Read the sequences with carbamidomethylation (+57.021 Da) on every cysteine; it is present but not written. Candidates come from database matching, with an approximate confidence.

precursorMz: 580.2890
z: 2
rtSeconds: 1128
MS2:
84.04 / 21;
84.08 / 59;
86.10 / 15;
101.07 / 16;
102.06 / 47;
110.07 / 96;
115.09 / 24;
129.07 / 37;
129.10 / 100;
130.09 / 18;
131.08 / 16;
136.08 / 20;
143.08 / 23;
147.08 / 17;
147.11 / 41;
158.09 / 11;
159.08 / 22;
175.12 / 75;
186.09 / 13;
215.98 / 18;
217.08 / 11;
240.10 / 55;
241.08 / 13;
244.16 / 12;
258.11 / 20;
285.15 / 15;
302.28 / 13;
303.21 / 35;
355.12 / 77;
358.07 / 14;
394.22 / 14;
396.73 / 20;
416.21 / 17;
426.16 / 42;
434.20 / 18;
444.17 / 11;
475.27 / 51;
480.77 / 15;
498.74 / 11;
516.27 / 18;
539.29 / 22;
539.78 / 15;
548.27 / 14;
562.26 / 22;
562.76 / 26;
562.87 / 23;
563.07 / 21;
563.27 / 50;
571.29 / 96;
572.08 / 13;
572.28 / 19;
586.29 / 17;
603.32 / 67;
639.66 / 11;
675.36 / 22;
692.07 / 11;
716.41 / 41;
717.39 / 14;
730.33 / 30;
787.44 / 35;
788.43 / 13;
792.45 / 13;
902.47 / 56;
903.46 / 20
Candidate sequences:
#1 EQDALQGDRK (prob. 99%)
Formula: C46H78N16O19
Monoisotopic mass: 1158.5629 Da
Explained intensity: 53%
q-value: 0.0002
Protein match: Uncharacterized protein (Esi_0173_0067, D7FN35)
Position in protein: 264-273
Observed mass: 1158.563 Da
Residues the ladder does not order: E1-Q2, G7-D8
Peak assignments:
ion	m/z
y1+ +K	147.11
y2+ +R	303.21
y4+ +GD	475.27
y5+ +Q	603.32
y6+ +L	716.41
y7+ +A	787.44
y7++	394.22
y8+ +D	902.47
b2+ +EQ	258.11
b4+ +DA	444.17
y1-H2O+	129.10
y1-NH3+	130.09
y5-NH3+	586.29
b2-H2O+	240.10
b2-NH3+	241.08
b3-H2O+	355.12
b4-H2O+	426.16
a1+	102.06
p-H2O++	571.29
int(QG-CO)	158.09
int(QG)	186.09
immonium E-H2O	84.04
immonium K-NH3	84.08
immonium L/I	86.10
immonium Q	101.07

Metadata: Derived from Ectocarpus siliculosus. The sample: strain: Ec32; material: histones from isolated nuclei; extract: acid-extracted histones, SDS-PAGE gel band, protease digest. Digested with trypsin. Fragment spectra were generated by HCD and measured on Q Exactive HF-X.